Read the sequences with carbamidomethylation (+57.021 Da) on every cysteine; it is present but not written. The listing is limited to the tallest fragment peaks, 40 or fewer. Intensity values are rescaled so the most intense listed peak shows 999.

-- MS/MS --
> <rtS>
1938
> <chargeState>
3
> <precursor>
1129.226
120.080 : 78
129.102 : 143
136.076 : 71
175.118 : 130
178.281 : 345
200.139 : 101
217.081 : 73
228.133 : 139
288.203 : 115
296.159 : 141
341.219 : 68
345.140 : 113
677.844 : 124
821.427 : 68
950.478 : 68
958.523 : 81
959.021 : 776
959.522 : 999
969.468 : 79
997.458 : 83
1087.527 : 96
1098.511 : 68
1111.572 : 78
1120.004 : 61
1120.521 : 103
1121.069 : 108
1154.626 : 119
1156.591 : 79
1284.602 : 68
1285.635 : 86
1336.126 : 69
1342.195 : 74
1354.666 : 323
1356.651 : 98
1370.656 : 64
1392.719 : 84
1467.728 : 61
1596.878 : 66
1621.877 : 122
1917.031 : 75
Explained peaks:
y1 +R 175.118
y9 821.427
y10 +E 950.478
y11 +H 1087.527
y14 +PGL 1354.666
y14 2+ 677.844
y23 2+ 1156.591
y25 2+ +EQ[+0.9840] 1285.635
y26 2+ +I 1342.195
y27 2+ +T 1392.719
b2 +SE 217.081
b3 +Q 345.140
b24 2+ 1356.651
int. GAV 228.133
int. VQL 341.219
imm(F) 120.080
Likeliest peptide: SEQWATIEQ[+0.9840]LCSTVGVQLPGLHEFGAVGGSAR, probability 0.65 / SEQWATIEQLCSTVGVQLPGLHEFGAVGGSAR picked at isotope +1, probability 0.20 / SEQWATIEQLCSTVGVQ[+0.9840]LPGLHEFGAVGGSAR, probability 0.05
Species: Mus musculus
Precursor neutral mass: 3384.656 Da

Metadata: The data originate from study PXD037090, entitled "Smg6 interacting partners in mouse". Sample source (organism): Mus musculus. The study asks how the NMD endonuclease SMG6 acts in male germ cells and whether it links to the chromatoid body and the piRNA pathway. Testis lysates from adult mice were immunoprecipitated with anti-SMG6, anti-SMG7 or rabbit IgG control, and the bound proteins were identified by mass spectrometry. Conditions of this sample: material: chromatoid body from testis; genotype: Smg6 germ-cell conditional knockout (Ngn3-Cre); extract: DDX4 immunoprecipitation (chromatoid body isolation). Enzyme: trypsin. The instrument was LTQ Orbitrap Elite, and the fragmentation method was HCD.